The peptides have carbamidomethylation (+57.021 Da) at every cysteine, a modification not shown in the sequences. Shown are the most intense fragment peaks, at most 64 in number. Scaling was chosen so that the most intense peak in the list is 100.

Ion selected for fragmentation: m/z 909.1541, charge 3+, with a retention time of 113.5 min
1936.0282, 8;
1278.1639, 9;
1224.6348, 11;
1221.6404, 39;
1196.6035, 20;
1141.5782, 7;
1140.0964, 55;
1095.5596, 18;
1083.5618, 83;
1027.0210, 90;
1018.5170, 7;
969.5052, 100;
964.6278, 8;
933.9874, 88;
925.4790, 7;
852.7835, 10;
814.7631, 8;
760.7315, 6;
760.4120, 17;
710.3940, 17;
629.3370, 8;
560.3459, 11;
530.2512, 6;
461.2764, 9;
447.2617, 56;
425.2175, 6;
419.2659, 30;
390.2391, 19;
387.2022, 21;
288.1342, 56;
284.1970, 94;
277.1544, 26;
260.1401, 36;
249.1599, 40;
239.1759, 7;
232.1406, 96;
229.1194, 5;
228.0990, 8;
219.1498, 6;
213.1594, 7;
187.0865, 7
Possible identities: {"AVLYILDAPHLFDRPGGIYLGPDGR": "90%"}
Modifications: none; Precursor mass error: +0.6 ppm; Intensity explained: 76%; Bonds covered: 9 of 24; From protein: Glycogen synthase (glgA, A1BAE6); Position in protein: 79-103; Precursor neutral mass: 2724.440 Da
Peaks accounted for:
  213.1594 int(VL)
  229.1194 int(LD)
  232.1406 y2
  249.1599 int(LY-CO)
  277.1544 int(LY)
  284.1970 b3
  390.2391 int(LYI)
  419.2659 a4
  447.2617 b4
  560.3459 b5
  629.3370 y12^2
  814.7631 y22^3
  925.4790 y17-NH3^2
  933.9874 y17^2
  969.5052 y18^2
  1018.5170 y19-NH3^2
  1027.0210 y19^2
  1083.5618 y20^2
  1140.0964 y21^2
  1221.6404 y22^2
  1278.1639 y23^2

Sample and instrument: The sample analysed here came from Paracoccus denitrificans PD1222. Sample details: strain: PD1222; material: cells; time: mid-exponential phase; extract: SDS lysate, tryptic peptides (SP3). The digestion used trypsin. Note that the instrument was Q Exactive.